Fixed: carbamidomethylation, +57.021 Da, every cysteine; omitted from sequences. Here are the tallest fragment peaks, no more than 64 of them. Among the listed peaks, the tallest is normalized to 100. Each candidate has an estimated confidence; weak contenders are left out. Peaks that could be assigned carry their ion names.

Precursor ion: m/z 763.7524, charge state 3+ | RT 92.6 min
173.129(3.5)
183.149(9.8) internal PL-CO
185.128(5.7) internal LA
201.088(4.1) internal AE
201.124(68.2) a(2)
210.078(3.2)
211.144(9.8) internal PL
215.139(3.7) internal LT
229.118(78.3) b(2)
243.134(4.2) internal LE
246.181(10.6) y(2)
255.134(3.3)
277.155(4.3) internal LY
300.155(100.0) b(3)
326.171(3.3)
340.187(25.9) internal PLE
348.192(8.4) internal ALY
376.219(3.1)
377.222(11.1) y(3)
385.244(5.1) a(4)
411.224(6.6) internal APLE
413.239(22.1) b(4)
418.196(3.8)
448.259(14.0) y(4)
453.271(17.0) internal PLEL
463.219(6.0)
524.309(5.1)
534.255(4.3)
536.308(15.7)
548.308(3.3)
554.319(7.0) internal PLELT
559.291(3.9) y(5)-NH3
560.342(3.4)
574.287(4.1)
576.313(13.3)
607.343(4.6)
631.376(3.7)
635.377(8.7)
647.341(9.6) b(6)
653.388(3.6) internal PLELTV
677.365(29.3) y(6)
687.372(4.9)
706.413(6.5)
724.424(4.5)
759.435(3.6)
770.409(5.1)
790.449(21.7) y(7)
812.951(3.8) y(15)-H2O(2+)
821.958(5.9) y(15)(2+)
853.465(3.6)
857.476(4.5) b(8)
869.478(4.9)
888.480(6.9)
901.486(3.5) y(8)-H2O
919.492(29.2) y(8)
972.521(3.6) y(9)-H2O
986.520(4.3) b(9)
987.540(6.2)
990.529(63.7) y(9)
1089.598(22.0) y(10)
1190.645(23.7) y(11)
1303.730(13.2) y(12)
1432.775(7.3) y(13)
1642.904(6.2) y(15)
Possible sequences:
* DLALYAPLELTVAELTQAMVK, firm, 99%
Chemical formula: C104H173N23O32S
Bonds covered: 15 of 20
From protein: Phenylalanine--tRNA ligase beta subunit (pheT, P74296)
Residues: 724-744
Measured neutral mass: 2288.235 Da

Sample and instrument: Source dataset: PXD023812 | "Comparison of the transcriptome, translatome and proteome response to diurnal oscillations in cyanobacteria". Source species: Synechocystis sp. PCC 6803 substr. GT-I. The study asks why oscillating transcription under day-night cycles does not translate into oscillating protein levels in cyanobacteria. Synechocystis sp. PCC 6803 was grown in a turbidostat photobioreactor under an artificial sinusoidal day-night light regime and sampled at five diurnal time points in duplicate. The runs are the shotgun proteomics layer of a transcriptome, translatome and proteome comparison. Experimental condition: strain: PCC 6803 substrain GT-I; material: cells; medium: BG-11; setting: turbidostat photobioreactor, artificial day-night light regime, 7% CO2. The enzyme used for digestion was trypsin. Mass spectrometer Q Exactive HF, fragmentation HCD.